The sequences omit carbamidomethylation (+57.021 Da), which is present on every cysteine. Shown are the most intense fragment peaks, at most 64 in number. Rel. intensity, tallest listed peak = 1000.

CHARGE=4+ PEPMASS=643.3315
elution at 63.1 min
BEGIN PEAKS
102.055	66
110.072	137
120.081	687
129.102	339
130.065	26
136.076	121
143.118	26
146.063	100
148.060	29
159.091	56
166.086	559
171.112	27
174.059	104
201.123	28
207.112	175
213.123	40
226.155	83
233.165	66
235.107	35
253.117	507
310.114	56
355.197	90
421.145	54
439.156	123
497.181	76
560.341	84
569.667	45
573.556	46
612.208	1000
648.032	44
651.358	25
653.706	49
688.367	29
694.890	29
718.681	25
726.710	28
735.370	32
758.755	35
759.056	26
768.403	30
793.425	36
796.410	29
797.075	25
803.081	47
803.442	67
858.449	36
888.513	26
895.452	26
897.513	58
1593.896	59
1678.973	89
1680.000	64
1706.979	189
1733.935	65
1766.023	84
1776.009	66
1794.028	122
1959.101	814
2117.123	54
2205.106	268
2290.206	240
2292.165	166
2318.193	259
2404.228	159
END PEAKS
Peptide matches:
1. [Acetyl]-MEGHDPKEPEQLRKLFIGGLSF - 90%
Mods: acetylation on the N-terminus
Intensity explained: 66%
Cleavages seen: 6 of 21
Protein: Heterogeneous nuclear ribonucleoprotein A3 (Gm6793, B2RXM2)
Protein positions: 1-22
Species: Mus musculus
Neutral mass: 2569.297 Da
Stretches of unproven order: E2-H4, P6-G19
Annotated peaks:
BEGIN PEAKS
102.055	66 [immonium E]
110.072	137 [immonium H]
120.081	687 [immonium F]
129.102	339 [?]
130.065	26 [?]
136.076	121 [?]
143.118	26 [internal IG-CO]
146.063	100 [a(1)]
148.060	29 [?]
159.091	56 [?]
166.086	559 [y(1)]
171.112	27 [internal IG]
174.059	104 [b(1)]
201.123	28 [internal LS]
207.112	175 [?]
213.123	40 [?]
226.155	83 [internal PK]
233.165	66 [?]
235.107	35 [y(2)-H2O]
253.117	507 [y(2)]
310.114	56 [internal GHD]
355.197	90 [internal PKE]
421.145	54 [?]
439.156	123 [internal EGHD]
497.181	76 [b(4)]
560.341	84 [y(10)-H2O^2+]
569.667	45 [?]
573.556	46 [?]
612.208	1000 [b(5)]
648.032	44 [?]
651.358	25 [?]
653.706	49 [y(17)^3+]
688.367	29 [?]
694.890	29 [?]
718.681	25 [?]
726.710	28 [?]
735.370	32 [?]
758.755	35 [?]
759.056	26 [?]
768.403	30 [?]
793.425	36 [?]
796.410	29 [?]
797.075	25 [?]
803.081	47 [?]
803.442	67 [?]
858.449	36 [?]
888.513	26 [?]
895.452	26 [?]
897.513	58 [?]
1593.896	59 [?]
1678.973	89 [?]
1680.000	64 [?]
1706.979	189 [?]
1733.935	65 [?]
1766.023	84 [?]
1776.009	66 [?]
1794.028	122 [?]
1959.101	814 [y(17)]
2117.123	54 [?]
2205.106	268 [b(19)]
2290.206	240 [a(20)]
2292.165	166 [?]
2318.193	259 [b(20)]
2404.228	159 [?]
END PEAKS

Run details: The sample originates from Mus musculus. Was there a digestion step? No, the peptides were measured without protease treatment. Instrument | Q Exactive.